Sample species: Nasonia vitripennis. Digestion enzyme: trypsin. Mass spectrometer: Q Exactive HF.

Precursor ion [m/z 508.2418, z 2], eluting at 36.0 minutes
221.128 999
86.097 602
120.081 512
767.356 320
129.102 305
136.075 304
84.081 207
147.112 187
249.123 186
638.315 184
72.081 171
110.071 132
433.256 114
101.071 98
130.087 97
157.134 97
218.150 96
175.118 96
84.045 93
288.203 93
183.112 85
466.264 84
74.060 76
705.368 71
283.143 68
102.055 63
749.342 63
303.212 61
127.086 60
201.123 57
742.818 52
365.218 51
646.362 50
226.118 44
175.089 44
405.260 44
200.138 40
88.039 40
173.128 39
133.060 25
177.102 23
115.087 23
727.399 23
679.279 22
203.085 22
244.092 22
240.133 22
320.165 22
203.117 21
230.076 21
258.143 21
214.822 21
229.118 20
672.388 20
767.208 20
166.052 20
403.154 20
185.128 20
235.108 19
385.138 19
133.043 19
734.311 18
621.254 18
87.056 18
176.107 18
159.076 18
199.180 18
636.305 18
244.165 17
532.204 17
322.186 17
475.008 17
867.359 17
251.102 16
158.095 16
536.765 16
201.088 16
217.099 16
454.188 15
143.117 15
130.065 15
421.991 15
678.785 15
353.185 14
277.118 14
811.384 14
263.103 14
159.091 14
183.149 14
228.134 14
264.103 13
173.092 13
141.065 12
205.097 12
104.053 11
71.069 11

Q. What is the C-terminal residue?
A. Lysine [K].

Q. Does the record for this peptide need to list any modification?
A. No, none to report.

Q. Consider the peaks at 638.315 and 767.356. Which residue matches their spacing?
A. The distance between the peaks is 129.041, which fits the residue mass of glutamate (E), 129.043.

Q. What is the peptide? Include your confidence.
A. TFEGDTFAK, probability 0.99

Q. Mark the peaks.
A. 221.128 a2; 120.081 immonium F; 767.356 y7; 129.102 y1-H2O; 84.081 immonium K-NH3; 147.112 y1; 249.123 b2; 638.315 y6; 130.087 y1-NH3; 218.150 y2; 84.045 immonium E-H2O; 466.264 y4; 74.060 a1; 102.055 immonium E; 749.342 y7-H2O; 201.123 y2-NH3; 365.218 y3; 200.138 y2-H2O; 88.039 immonium D; 532.204 b5-H2O; 277.118 internal FE

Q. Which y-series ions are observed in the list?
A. y1, y2, y3, y4, y6 and y7.

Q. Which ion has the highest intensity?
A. mz=221.128; ion=a2; description=the first 2 residues (TF), charge 1+, minus CO

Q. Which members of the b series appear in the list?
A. b2.